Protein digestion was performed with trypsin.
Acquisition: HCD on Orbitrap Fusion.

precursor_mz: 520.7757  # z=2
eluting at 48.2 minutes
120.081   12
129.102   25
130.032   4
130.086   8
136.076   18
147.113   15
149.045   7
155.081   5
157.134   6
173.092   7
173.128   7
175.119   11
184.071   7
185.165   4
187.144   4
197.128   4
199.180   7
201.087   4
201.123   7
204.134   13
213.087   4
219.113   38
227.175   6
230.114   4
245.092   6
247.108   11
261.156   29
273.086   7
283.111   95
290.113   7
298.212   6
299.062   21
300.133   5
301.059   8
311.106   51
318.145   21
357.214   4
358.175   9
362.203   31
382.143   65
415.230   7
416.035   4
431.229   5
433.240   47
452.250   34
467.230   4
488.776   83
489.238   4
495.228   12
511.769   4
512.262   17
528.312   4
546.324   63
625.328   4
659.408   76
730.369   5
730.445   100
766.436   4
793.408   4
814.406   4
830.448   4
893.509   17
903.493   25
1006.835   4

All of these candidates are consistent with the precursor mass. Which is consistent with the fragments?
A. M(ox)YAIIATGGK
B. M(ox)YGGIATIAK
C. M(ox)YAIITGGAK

(A)

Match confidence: almost certain
Fragment annotation: {"129.102": "y1-18", "130.086": "y1-17", "136.076": "imm. Y", "147.113": "y1", "155.081": "internal AT-18", "173.092": "internal AT", "199.180": "internal II-28", "204.134": "y2", "227.175": "internal II", "230.114": "internal ATG", "247.108": "b2-64", "261.156": "y3", "283.111": "a2", "298.212": "internal AII", "311.106": "b2", "318.145": "b3-64", "357.214": "y8-17^2", "362.203": "y4", "382.143": "b3", "415.230": "y5-18", "431.229": "b4-64", "433.240": "y5", "467.230": "a4", "488.776": "parent-64^2", "495.228": "b4", "511.769": "parent-18^2", "512.262": "parent-17^2", "528.312": "y6-18", "546.324": "y6", "659.408": "y7", "730.445": "y8", "893.509": "y9"}